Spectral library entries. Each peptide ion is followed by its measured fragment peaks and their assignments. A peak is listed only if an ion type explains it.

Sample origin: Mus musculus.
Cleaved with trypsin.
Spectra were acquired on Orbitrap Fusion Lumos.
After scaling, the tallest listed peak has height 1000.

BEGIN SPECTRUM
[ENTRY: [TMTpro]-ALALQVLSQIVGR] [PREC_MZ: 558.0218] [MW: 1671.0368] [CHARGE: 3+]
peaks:
- mz:101.072, i:179, ion:imm(Q)
- mz:158.095, i:44, ion:y1-NH3
- mz:175.119, i:70, ion:y1
- mz:215.116, i:52, ion:y2-NH3
- mz:232.142, i:80, ion:y2
- mz:305.216, i:105, ion:tag ion
- mz:329.185, i:54, ion:int(LSQ)
- mz:331.212, i:85, ion:y3
- mz:376.251, i:115, ion:b1
- mz:444.294, i:98, ion:y4
- mz:489.336, i:219, ion:b2
- mz:560.375, i:766, ion:b3
- mz:572.357, i:73, ion:y5
- mz:659.389, i:364, ion:y6
- mz:673.459, i:354, ion:b4
- mz:772.460, i:1000, ion:y7
- mz:801.516, i:207, ion:b5
- mz:871.540, i:149, ion:y8
END SPECTRUM
P(correct): 99%

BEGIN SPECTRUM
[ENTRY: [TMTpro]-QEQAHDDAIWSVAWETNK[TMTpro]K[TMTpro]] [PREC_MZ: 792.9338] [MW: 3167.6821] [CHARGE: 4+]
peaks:
- mz:110.072, i:456, ion:imm(H)
- mz:159.092, i:181, ion:imm(W)
- mz:305.216, i:91, ion:tag ion
- mz:368.122, i:87, ion:int(HDD)
- mz:433.274, i:84, ion:b1
- mz:439.157, i:98, ion:int(AHDD)
- mz:449.740, i:114, ion:b5++
- mz:451.322, i:163, ion:y1
- mz:507.256, i:208, ion:b6++
- mz:549.865, i:76, ion:y4++
- mz:556.264, i:51, ion:b7-NH3++
- mz:562.322, i:206, ion:b2
- mz:564.769, i:1000, ion:b7++
- mz:591.276, i:53, ion:b8-H2O++
- mz:600.286, i:737, ion:b8++
- mz:614.382, i:73, ion:y5++
- mz:656.832, i:116, ion:b9++
- mz:657.332, i:141, ion:b9++ M+1
- mz:690.379, i:289, ion:b3
- mz:707.421, i:135, ion:y6++
- mz:733.424, i:53, ion:a4
- mz:742.943, i:123, ion:y7++
- mz:761.416, i:373, ion:b4
- mz:784.882, i:91, ion:b11-NH3++
- mz:835.993, i:61, ion:y9++
END SPECTRUM
P(correct): 99%

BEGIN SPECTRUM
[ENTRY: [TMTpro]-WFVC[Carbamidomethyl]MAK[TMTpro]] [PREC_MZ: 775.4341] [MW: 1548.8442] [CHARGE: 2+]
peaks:
- mz:104.053, i:139, ion:imm(M)
- mz:120.081, i:474, ion:imm(F)
- mz:159.093, i:254, ion:imm(W)
- mz:305.216, i:1000, ion:tag ion
- mz:451.322, i:715, ion:y1
- mz:463.300, i:529, ion:a1
- mz:491.297, i:818, ion:b1
- mz:522.360, i:331, ion:y2
- mz:610.368, i:329, ion:a2
- mz:638.367, i:914, ion:b2
- mz:653.404, i:275, ion:y3
- mz:709.430, i:129, ion:a3
- mz:737.429, i:455, ion:b3
- mz:813.424, i:466, ion:y4
- mz:897.471, i:422, ion:b4
- mz:912.504, i:166, ion:y5
- mz:1000.520, i:131, ion:a5
- mz:1028.514, i:164, ion:b5
- mz:1059.581, i:215, ion:y6
- mz:1099.556, i:167, ion:b6
END SPECTRUM
P(correct): 99%

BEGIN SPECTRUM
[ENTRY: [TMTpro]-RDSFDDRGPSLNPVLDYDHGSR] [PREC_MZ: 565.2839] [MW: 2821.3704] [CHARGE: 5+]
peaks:
- mz:110.072, i:409, ion:imm(H)
- mz:120.082, i:170, ion:imm(F)
- mz:136.076, i:248, ion:imm(Y)
- mz:158.094, i:79, ion:y1-NH3
- mz:175.120, i:184, ion:y1
- mz:200.140, i:200, ion:int(LN-CO)
- mz:228.135, i:83, ion:int(LN)
- mz:228.621, i:115, ion:y4++
- mz:305.216, i:138, ion:tag ion
- mz:319.175, i:134, ion:y3
- mz:456.235, i:296, ion:y4
- mz:463.242, i:121, ion:b5++
- mz:479.912, i:110, ion:b10+++
- mz:480.244, i:121, ion:b10+++ M+1
- mz:517.604, i:247, ion:b11+++
- mz:555.618, i:1000, ion:b12+++
- mz:587.967, i:113, ion:b13+++
- mz:697.025, i:67, ion:b16+++
- mz:710.850, i:72, ion:b10-NH3++
- mz:824.407, i:63, ion:b12-NH3++
- mz:832.919, i:191, ion:b12++
- mz:849.358, i:143, ion:y7
- mz:962.435, i:173, ion:y8
END SPECTRUM
P(correct): 99%

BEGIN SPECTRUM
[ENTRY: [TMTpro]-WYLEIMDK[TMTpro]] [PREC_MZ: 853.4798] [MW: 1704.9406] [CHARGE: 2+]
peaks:
- mz:305.216, i:462, ion:tag ion
- mz:451.320, i:796, ion:y1
- mz:463.302, i:587, ion:a1
- mz:491.295, i:683, ion:b1
- mz:566.352, i:209, ion:y2
- mz:626.359, i:167, ion:a2
- mz:654.367, i:789, ion:b2
- mz:697.393, i:444, ion:y3
- mz:767.445, i:462, ion:b3
- mz:810.481, i:334, ion:y4
- mz:896.488, i:1000, ion:b4
- mz:1009.581, i:175, ion:b5
- mz:1215.674, i:180, ion:y7
- mz:1255.660, i:206, ion:b7
END SPECTRUM
P(correct): 99%

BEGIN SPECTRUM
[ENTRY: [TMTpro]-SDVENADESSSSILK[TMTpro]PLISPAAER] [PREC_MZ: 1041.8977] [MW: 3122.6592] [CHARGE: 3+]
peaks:
- mz:175.120, i:159, ion:y1
- mz:305.216, i:234, ion:tag ion
- mz:324.230, i:44, ion:int(PLI)
- mz:392.250, i:51, ion:b1
- mz:507.276, i:442, ion:b2
- mz:526.265, i:77, ion:y5-NH3
- mz:543.292, i:162, ion:y5
- mz:546.397, i:47, ion:int(LK[TMTpro])
- mz:606.343, i:187, ion:b3
- mz:613.298, i:56, ion:y6-NH3
- mz:630.323, i:268, ion:y6
- mz:735.387, i:238, ion:b4
- mz:743.414, i:120, ion:y7
- mz:749.970, i:75, ion:y11++
- mz:849.434, i:105, ion:b5
- mz:920.468, i:135, ion:b6
- mz:953.547, i:1000, ion:y9
- mz:1035.501, i:209, ion:b7
- mz:1086.078, i:79, ion:b15++
- mz:1164.550, i:93, ion:b8
- mz:1385.835, i:79, ion:y10
- mz:1498.951, i:72, ion:y11
END SPECTRUM
P(correct): 99%